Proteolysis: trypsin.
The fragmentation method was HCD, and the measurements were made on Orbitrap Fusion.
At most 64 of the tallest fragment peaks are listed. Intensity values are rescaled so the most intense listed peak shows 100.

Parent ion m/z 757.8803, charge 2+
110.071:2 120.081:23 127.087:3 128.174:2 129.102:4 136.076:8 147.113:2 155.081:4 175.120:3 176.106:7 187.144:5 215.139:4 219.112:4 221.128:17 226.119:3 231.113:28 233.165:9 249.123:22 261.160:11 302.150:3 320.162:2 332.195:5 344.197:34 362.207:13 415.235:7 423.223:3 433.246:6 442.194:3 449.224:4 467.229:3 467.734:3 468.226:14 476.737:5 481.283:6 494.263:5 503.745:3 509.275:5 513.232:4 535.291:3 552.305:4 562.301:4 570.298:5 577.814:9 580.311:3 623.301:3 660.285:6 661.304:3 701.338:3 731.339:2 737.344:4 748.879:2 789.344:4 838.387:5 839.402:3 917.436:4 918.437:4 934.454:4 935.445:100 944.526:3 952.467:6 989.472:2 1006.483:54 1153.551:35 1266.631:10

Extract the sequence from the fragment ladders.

Given a precursor m/z of 757.8803 and a charge of 2+, the neutral mass equals 1513.746 Da.

y series (read from the C-terminus; start 19.018, water plus a proton):
y1 147.113: +128.095 = K
y3 423.223: +276.110 = a gap that fits E + F (order open)
y4 494.263: +71.040 = A
y5 623.301: +129.038 = E
y6 737.344: +114.043 = N
y7 838.387: +101.043 = T
y8 935.445: +97.058 = P
y9 1006.483: +71.038 = A
y10 1153.551: +147.068 = F
y11 1266.631: +113.080 = L/I
Step from the last y ion to MH+: 248.12 = a gap that fits F + T (order open)

b ions, from the N-terminus, starting at a proton (1.007):
b2 249.123: +248.116 = a gap that fits F + T (order open)
b3 362.207: +113.084 = L/I
b4 509.275: +147.068 = F
b5 580.311: +71.036 = A

Combined: (248.116 Da)LFAPTNEA(276.110 Da)K. These steps give only the mass of each gap. Mass does not tell L from I, so L stands for either.

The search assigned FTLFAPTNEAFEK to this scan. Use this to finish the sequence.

Gap 248.116 -> FT (248.116)
Gap 276.110 -> FE (276.111)
Peptide mass: 1513.745 Da (calculated).

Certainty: 99%
What each peak is:
935.445: y8
1006.483: y9
1153.551: y10
344.197: b3-H2O
231.113: b2-H2O
120.081: immonium F
249.123: b2
221.128: a2
468.226: y8^2+
362.207: b3
261.160: internal LF
1266.631: y11
233.165: internal LF-CO
481.283: a4
433.246: internal TLFA
494.263: y4
332.195: internal LFA
187.144: internal TL-CO
838.387: y7
509.275: b4
737.344: y6
918.437: y8-H2O 13C
215.139: internal TL
513.232: internal PTNEA
917.436: y8-H2O
219.112: internal FA
129.102: y1-H2O
562.301: b5-H2O
423.223: y3
623.301: y5
580.311: b5
503.745: y9^2+
442.194: internal PTNE
147.113: y1
748.879: precursor-H2O^2+